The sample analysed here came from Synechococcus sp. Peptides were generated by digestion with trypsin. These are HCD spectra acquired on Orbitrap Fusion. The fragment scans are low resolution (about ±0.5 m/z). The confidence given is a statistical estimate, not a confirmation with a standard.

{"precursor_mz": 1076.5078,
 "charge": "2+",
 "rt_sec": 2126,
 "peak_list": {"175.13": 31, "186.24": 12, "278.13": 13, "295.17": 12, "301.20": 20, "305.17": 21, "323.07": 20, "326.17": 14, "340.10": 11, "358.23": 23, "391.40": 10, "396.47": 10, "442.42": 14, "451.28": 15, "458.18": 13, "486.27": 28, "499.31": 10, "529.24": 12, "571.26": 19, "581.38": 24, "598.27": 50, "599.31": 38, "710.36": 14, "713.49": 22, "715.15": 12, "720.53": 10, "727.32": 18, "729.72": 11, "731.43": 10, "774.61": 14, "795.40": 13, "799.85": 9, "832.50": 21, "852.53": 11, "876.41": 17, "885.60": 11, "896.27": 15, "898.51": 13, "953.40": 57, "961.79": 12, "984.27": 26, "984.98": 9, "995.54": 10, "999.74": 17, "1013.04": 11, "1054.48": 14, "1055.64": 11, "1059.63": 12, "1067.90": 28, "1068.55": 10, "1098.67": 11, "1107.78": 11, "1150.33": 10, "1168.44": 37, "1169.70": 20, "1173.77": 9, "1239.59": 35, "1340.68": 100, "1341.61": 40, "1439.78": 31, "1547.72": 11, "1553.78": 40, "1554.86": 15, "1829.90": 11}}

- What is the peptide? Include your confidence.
  KGHYLNVTANTPEEMYER, 0.99

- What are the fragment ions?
  175.13 -> y1, 598.27 -> y4, 727.32 -> y5, 953.40 -> y7, 1054.48 -> y8, 1168.44 -> y9, 1239.59 -> y10, 1340.68 -> y11, 1439.78 -> y12, 720.53 -> y12++, 1553.78 -> y13, 1829.90 -> y15, 186.24 -> b2, 323.07 -> b3, 486.27 -> b4, 713.49 -> b6, 1098.67 -> b10, 710.36 -> y5-NH3, 305.17 -> b3-H2O, 581.38 -> b5-H2O, 795.40 -> b7-NH3, 896.27 -> b8-NH3, 295.17 -> a3, 458.18 -> a4, 571.26 -> a5, 885.60 -> a8, 984.27 -> y16++ or b9, 1055.64 -> y8 M+1, 1341.61 -> y11 M+1

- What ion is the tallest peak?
  m/z 1340.68 corresponds to y11, i.e. the last 11 residues (TANTPEEMYER), charge 1+.

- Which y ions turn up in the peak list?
  y1, y4, y5, y7, y8, y9, y10, y11, y12, y13 and y15.